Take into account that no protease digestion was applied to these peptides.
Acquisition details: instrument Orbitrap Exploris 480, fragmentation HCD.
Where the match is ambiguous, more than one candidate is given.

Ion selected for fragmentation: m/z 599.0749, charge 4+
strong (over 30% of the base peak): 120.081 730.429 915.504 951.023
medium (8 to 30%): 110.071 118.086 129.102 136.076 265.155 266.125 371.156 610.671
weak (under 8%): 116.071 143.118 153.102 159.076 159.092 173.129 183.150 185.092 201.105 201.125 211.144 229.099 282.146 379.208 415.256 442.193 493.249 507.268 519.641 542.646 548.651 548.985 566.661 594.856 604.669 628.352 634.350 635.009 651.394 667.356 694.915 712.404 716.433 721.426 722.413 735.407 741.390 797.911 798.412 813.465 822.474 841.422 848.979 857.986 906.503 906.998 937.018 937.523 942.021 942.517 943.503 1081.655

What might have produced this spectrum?
GAHLQGGAKRVIISAPSADAPMFV
Est. probability: 99%

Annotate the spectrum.
- immonium H, 110.071
- y1, 118.086
- immonium F, 120.081
- internal SA, 159.076
- internal IS-CO, 173.129
- internal PS, 185.092
- internal PM-CO, 201.105
- internal IS, 201.125
- internal PM, 229.099
- y2, 265.155
- b3, 266.125
- internal PSAD, 371.156
- b4, 379.208
- internal PSADA, 442.193
- y4, 493.249
- b5, 507.268
- b16³⁺, 519.641
- b17³⁺, 548.651
- b17³⁺ M+1, 548.985
- b12²⁺, 594.856
- b19³⁺, 610.671
- b20³⁺, 634.350
- b13²⁺, 651.394
- b14²⁺, 694.915
- b15-H2O²⁺, 721.426
- b15²⁺, 730.429
- b17-H2O²⁺, 813.465
- b17²⁺, 822.474
- b18-H2O²⁺, 848.979
- b18²⁺, 857.986
- b19-H2O²⁺, 906.503
- b19-NH3²⁺, 906.998
- b19²⁺, 915.504
- b20-H2O²⁺, 942.021
- b20-NH3²⁺, 942.517
- b20²⁺, 951.023

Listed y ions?
y1, y2 and y4.

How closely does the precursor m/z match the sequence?
The theoretical m/z is 599.0744, which gives an error of +0.8 ppm.

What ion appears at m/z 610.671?
m/z 610.671 is due to b19³⁺, that is, the first 19 residues (GAHLQGGAKRVIISAPSAD), charge 3+.

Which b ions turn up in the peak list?
b3, b4, b5, b12, b13, b14, b15, b16, b17, b18, b19 and b20.